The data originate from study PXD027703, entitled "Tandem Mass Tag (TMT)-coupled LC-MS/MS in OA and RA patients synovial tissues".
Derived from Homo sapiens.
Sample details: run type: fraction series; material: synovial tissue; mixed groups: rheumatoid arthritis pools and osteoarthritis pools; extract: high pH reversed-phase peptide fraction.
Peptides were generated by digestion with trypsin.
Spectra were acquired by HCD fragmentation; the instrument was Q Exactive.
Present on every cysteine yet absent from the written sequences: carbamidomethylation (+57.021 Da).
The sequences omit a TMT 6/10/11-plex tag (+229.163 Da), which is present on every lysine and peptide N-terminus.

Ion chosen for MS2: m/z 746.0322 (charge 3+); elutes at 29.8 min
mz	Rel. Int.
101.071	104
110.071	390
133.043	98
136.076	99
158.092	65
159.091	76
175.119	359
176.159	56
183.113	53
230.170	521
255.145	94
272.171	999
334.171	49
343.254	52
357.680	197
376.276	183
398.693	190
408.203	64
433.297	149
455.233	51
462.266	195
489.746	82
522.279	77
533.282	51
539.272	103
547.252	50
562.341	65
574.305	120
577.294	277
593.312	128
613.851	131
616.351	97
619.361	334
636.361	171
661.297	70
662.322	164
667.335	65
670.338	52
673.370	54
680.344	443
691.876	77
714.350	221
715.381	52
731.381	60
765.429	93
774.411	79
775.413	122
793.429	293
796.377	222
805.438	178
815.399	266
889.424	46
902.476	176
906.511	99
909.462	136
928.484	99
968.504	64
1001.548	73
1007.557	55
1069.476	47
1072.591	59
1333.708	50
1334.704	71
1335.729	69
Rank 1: HGDQEICAQYWGEGK (prob. 0.99)
Modifications: only the fixed ones
Theoretical neutral mass: 2235.0784 Da
Mass error: -1.6 ppm
Explained intensity: 33%
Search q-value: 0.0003
Measured neutral mass: 2235.075 Da
Stretches of unproven order: H1-D3, C7-Q9
Explained peaks: 101.07 imm. Q | 110.07 imm. H | 133.04 imm. C(cam) | 136.08 imm. Y | 159.09 imm. W | 230.17 cleaved tag | 334.17 b4++ | 376.28 y1 | 398.69 b5++ | 433.30 y2 | 455.23 b6++ | 539.27 b3 | 562.34 y3 | 619.36 y4 | 667.34 b4 | 796.38 b5 | 805.44 y5 | 909.46 b6 | 968.50 y6